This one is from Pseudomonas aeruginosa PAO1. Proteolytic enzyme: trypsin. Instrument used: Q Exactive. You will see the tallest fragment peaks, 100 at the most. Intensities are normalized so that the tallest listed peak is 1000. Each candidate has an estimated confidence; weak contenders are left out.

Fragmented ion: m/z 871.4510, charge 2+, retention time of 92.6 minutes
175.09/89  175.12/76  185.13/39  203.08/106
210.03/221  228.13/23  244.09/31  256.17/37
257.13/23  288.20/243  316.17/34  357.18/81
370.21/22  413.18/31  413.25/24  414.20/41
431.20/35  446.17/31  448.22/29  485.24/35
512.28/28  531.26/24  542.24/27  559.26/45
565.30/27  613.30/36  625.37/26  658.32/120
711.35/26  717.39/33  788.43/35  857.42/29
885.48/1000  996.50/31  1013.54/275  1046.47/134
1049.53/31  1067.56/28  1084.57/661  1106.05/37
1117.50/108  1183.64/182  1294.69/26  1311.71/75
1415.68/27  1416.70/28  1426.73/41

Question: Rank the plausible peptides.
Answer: AMLDQVAQPASQVDLR (99%)

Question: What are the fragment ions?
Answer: y1 (175.12), y2 (288.20), y6 (717.39), y7 (788.43), y8 (885.48), y9 (1013.54), y10 (1084.57), y11 (1183.64), y12 (1311.71), y13 (1426.73), b2 (203.08), b3 (316.17), b4 (431.20), b5 (559.26), b6 (658.32), b8 (857.42), b4-H2O (413.18), b7-H2O (711.35), a2 (175.09), internal-QV (228.13), internal-DQ (244.09), internal-LDQ (357.18), internal-DQVA (414.20)

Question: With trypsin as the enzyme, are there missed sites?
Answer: There are none.